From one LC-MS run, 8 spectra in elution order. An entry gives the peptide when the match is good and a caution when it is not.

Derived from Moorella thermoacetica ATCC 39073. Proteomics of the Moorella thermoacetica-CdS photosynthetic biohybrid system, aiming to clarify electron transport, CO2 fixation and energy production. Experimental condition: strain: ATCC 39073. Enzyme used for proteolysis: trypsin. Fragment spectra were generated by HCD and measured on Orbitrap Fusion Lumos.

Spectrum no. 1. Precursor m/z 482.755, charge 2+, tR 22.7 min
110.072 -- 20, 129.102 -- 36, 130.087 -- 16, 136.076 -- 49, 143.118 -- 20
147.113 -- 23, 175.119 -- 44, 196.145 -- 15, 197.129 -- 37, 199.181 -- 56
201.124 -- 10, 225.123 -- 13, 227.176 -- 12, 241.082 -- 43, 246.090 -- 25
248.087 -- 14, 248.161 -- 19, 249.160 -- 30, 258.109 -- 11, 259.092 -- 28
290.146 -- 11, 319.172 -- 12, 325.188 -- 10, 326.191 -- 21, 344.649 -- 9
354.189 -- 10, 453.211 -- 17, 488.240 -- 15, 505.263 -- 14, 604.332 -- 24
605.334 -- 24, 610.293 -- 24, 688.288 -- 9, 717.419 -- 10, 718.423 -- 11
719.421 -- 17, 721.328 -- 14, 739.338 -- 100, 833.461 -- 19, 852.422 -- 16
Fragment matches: [(129.102, "y1-H2O"), (246.090, "b2"), (605.334, "y5 isotope"), (604.332, "y5"), (147.113, "y1"), (248.161, "y2"), (719.421, "y6 2nd isotope"), (130.087, "y1-NH3"), (488.240, "y4-NH3"), (505.263, "y4"), (718.423, "y6 isotope"), (717.419, "y6")]
Best match: MNIVQETK at M+2
Probability: 0.99
Formula: C40H71N11O14S

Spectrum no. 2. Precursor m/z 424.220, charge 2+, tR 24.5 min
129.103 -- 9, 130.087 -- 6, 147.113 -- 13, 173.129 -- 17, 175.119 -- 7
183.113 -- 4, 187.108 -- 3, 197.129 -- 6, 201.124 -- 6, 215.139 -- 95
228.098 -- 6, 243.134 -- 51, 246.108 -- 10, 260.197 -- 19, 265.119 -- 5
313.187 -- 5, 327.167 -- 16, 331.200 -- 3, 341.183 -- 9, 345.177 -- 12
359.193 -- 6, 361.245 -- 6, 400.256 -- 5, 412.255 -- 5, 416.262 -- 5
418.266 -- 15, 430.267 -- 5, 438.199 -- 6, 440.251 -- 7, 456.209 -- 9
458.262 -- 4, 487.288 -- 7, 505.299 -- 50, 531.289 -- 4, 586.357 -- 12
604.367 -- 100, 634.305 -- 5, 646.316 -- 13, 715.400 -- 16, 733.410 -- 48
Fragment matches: [(173.129, "a2"), (646.316, "y5"), (175.119, "y1"), (201.124, "b2"), (416.262, "y3"), (531.289, "y4"), (183.113, "b2-H2O")]
Best match: SLDDLQR at M+1
Probability: 0.75
Competing matches: other 0.25

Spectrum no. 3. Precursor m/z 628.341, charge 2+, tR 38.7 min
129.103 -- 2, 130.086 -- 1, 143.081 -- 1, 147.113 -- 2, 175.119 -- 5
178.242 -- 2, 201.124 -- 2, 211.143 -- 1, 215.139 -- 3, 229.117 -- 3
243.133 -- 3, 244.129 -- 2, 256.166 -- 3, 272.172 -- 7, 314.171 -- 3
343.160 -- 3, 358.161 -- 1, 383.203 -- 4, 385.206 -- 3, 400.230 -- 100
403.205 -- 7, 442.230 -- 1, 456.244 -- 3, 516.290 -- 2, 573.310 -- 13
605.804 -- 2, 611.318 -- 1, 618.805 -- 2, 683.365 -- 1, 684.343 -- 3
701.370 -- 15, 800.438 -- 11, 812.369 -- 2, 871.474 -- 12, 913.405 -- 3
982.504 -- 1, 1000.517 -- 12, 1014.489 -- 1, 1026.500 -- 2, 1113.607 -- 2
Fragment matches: [(701.370, "y7"), (573.310, "y6"), (871.474, "y9"), (1000.517, "y10"), (800.438, "y8"), (403.205, "y4"), (175.119, "y1"), (684.343, "y7-NH3"), (456.244, "b5"), (314.171, "internal AIE"), (256.166, "b3"), (385.206, "b4"), (516.290, "y5"), (1113.607, "y11"), (683.365, "b7"), (143.081, "b2"), (982.504, "y10-H2O")]
Best match: AAIEAVQGIGNGR
Probability: 0.99
Formula: C52H90N18O18
Peptide ends: one end was not made by the enzyme

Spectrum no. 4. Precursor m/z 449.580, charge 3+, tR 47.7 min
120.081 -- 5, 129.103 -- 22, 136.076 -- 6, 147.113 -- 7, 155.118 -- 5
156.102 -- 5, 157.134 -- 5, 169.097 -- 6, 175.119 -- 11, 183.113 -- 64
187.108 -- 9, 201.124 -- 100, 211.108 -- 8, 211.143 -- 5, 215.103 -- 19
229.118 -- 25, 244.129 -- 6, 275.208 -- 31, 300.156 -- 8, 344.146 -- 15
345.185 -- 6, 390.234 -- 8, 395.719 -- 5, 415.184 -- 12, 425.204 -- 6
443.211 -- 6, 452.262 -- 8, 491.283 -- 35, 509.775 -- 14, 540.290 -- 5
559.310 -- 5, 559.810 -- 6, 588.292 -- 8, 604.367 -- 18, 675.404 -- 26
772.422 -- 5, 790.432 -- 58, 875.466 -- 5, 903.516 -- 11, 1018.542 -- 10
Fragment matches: [(201.124, "a2"), (790.432, "y7"), (491.283, "y4"), (275.208, "y2"), (675.404, "y6"), (229.118, "b2"), (129.103, "y1-H2O"), (215.103, "internal VD"), (604.367, "y5"), (344.146, "internal DID"), (509.775, "y9++"), (415.184, "internal DIDA"), (903.516, "y8"), (1018.542, "y9"), (187.108, "y3-NH3++"), (300.156, "internal IDA"), (211.108, "b2-H2O"), (452.262, "y8++"), (390.234, "y3"), (147.113, "y1"), (425.204, "b4-H2O"), (559.810, "y10++ isotope"), (244.129, "internal DK"), (443.211, "b4"), (772.422, "y7-H2O"), (559.310, "y10++"), (395.719, "y7++")]
Best match: EVVDIDAITDKK at M+1
Probability: 0.99
Formula: C58H100N14O22

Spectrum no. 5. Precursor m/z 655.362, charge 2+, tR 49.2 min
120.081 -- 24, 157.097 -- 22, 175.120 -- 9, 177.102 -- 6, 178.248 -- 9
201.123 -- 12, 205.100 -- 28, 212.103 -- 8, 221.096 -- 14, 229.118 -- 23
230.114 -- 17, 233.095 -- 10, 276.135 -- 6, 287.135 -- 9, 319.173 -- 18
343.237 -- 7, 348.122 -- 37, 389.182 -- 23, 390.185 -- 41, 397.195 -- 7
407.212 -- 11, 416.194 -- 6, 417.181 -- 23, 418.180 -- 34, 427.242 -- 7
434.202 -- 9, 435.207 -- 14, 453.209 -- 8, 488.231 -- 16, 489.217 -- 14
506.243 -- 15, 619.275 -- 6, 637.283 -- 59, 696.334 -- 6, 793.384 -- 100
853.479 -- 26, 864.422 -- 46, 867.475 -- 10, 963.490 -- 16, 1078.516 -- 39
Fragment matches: [(853.479, "y8"), (229.118, "b2"), (201.123, "a2"), (427.242, "y8++"), (343.237, "y3")]
Best match: VELNPDLNAPVK at M+1
Probability: 0.35
Competing matches: other 0.65

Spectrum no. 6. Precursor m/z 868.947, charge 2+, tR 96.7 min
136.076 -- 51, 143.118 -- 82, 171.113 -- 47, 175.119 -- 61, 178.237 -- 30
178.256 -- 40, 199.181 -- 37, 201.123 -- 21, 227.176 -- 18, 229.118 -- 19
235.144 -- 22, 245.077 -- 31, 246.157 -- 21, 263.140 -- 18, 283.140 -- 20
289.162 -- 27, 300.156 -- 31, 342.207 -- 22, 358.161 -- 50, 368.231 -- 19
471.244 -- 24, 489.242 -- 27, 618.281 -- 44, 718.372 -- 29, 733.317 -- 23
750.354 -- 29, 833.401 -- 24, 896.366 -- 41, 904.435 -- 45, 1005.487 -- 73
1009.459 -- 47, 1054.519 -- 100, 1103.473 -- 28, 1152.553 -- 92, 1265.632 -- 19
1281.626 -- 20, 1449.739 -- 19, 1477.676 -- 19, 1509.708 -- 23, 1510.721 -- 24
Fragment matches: [(1152.553, "y10"), (1005.487, "y9"), (175.119, "y1"), (358.161, "internal LDE"), (904.435, "y8"), (199.181, "a2"), (718.372, "y6"), (833.401, "y7"), (471.244, "b4"), (1510.721, "y13 isotope"), (1509.708, "y13"), (342.207, "b3"), (246.157, "y2"), (1265.632, "y11"), (227.176, "b2")]
Best match: ILDELFTADTIEEAR at M+1
Probability: 0.99
Formula: C76H122N18O28

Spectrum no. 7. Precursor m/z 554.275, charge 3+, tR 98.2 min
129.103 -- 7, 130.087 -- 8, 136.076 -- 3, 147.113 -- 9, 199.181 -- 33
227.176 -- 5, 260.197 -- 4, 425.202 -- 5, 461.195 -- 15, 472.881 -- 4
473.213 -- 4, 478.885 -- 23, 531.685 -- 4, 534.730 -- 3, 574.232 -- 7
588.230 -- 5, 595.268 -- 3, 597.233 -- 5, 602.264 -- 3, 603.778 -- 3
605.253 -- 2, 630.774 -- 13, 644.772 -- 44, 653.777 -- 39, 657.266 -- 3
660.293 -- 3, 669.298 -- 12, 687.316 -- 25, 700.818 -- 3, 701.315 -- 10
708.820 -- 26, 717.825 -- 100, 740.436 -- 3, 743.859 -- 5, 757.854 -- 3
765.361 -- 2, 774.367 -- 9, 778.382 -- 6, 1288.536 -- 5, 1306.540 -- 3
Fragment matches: [(717.825, "y12++"), (199.181, "a2"), (708.820, "y12-H2O++"), (478.885, "y12+++"), (669.298, "y11++"), (774.367, "y13++"), (147.113, "y1"), (130.087, "y1-NH3"), (129.103, "y1-H2O"), (227.176, "b2"), (1288.536, "b11"), (260.197, "y2"), (660.293, "y11-H2O++"), (603.778, "y10++"), (740.436, "y6"), (595.268, "y10-NH3++"), (136.076, "imm. Y"), (765.361, "y13-H2O++")]
Best match: LLPMQQGDFYGILK with a calcium ion in place of two protons (+37.947 Da) (unlocalised)
Probability: 0.90

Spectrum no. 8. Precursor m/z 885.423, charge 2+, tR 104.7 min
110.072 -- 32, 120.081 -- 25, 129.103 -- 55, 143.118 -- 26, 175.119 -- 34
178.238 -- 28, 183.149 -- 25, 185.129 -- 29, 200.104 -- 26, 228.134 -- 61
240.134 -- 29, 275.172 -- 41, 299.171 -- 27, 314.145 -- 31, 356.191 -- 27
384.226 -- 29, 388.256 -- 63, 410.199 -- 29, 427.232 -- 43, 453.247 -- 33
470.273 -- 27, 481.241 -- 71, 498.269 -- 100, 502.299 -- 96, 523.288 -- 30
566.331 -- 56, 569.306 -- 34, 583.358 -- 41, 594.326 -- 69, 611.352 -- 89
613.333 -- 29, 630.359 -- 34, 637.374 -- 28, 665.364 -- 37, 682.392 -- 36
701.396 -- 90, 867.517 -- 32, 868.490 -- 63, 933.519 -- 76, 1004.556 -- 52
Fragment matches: [(502.299, "y4"), (933.519, "y9"), (1004.556, "y10"), (175.119, "y1"), (120.081, "imm. F")]
Best match: EDEYDLAGFAVGVVER at M+1
Probability: 0.50
Competing matches: other 0.50